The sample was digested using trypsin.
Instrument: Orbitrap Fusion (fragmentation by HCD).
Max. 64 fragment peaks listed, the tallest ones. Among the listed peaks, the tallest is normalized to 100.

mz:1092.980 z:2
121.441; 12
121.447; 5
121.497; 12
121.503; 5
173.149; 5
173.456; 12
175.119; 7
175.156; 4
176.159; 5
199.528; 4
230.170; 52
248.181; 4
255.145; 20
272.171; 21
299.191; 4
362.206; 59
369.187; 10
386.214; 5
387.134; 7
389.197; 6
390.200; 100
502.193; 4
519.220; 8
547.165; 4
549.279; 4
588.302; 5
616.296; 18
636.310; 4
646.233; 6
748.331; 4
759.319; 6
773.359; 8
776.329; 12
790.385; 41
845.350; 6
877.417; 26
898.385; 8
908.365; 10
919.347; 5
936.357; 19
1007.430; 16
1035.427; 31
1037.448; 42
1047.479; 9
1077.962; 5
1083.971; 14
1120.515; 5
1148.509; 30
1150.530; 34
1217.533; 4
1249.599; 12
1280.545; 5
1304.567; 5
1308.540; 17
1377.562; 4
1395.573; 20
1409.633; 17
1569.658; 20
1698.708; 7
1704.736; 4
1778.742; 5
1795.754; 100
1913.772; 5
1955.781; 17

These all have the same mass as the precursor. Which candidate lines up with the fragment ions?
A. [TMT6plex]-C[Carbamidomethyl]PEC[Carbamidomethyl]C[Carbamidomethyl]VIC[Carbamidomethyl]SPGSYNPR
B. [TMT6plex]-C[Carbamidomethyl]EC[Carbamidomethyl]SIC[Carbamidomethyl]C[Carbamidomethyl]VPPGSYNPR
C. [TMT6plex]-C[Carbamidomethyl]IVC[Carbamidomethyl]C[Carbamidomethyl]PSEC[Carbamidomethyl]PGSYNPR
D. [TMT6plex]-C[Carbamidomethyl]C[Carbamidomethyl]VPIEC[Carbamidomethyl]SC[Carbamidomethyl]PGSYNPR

The answer is A, [TMT6plex]-C[Carbamidomethyl]PEC[Carbamidomethyl]C[Carbamidomethyl]VIC[Carbamidomethyl]SPGSYNPR. Per candidate, the matched b and y ions number 24 for A, 11 for B, 11 for C and 14 for D.

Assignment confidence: firm
Peak labels: [(175.119, "y1"), (230.170, "whole tag"), (255.145, "y2-17"), (272.171, "y2"), (362.206, "a1"), (369.187, "y3-17"), (386.214, "y3"), (387.134, "int. PEC[Carbamidomethyl]"), (390.200, "b1"), (519.220, "int. PGSYN"), (547.165, "int. PEC[Carbamidomethyl]C[Carbamidomethyl]"), (549.279, "y4"), (588.302, "a3"), (616.296, "b3"), (636.310, "y5"), (646.233, "int. PEC[Carbamidomethyl]C[Carbamidomethyl]V"), (748.331, "a4"), (759.319, "int. PEC[Carbamidomethyl]C[Carbamidomethyl]VI"), (773.359, "y7-17"), (776.329, "b4"), (790.385, "y7"), (877.417, "y8"), (898.385, "y15^2+"), (908.365, "a5"), (936.357, "b5"), (1007.430, "a6"), (1035.427, "b6"), (1037.448, "y9"), (1083.971, "precursor-18^2+"), (1120.515, "a7"), (1148.509, "b7"), (1150.530, "y10"), (1249.599, "y11"), (1280.545, "a8"), (1308.540, "b8"), (1377.562, "b9-18"), (1395.573, "b9"), (1409.633, "y12"), (1569.658, "y13"), (1698.708, "y14"), (1778.742, "y15-17"), (1795.754, "y15"), (1913.772, "b14")]